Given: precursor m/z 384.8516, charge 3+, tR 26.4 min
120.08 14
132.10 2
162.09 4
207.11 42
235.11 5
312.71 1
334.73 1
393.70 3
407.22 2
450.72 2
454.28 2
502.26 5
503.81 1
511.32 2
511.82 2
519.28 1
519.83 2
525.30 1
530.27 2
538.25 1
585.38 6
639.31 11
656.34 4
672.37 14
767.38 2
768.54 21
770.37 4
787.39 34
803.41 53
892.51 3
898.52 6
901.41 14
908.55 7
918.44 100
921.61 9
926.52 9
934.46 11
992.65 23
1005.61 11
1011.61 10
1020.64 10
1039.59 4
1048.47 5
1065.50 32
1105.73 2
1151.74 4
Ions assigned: 519.28 is y4 | 656.34 is y5 +H | 803.41 is y6 +F | 918.44 is y7 +D | 1065.50 is y8 +F | 235.11 is b2 +SF | 639.31 is y5-NH3 | 393.70 is y6-NH3++ | 901.41 is y7-NH3 | 450.72 is y7-H2O++ | 1048.47 is y8-NH3 | 207.11 is a2
Sequence: SFDFHGRRM
P(correct): 0.99
Calculated monoisotopic mass: 1151.5294 Da
Matched intensity: 54%
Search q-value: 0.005
Protein: Nucleoporin SEH1 (SEH1L, Q96EE3)
Position in protein: 19-27
Organism: Homo sapiens
Stretches of unproven order: G6-M9

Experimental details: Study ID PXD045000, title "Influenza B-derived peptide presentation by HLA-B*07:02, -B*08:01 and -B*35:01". Taxon: Homo sapiens. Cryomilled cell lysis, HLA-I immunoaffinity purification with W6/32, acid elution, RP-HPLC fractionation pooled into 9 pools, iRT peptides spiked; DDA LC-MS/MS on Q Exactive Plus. Experimental condition: strain: C1R.B*07:02; material: B-lymphoblastoid cells; genotype: transfected with HLA-B*07:02; treatment: uninfected; extract: HLA class I peptides immunopurified with W6/32 antibody; fraction: pool 5. Digestion: none; peptides measured without protease treatment.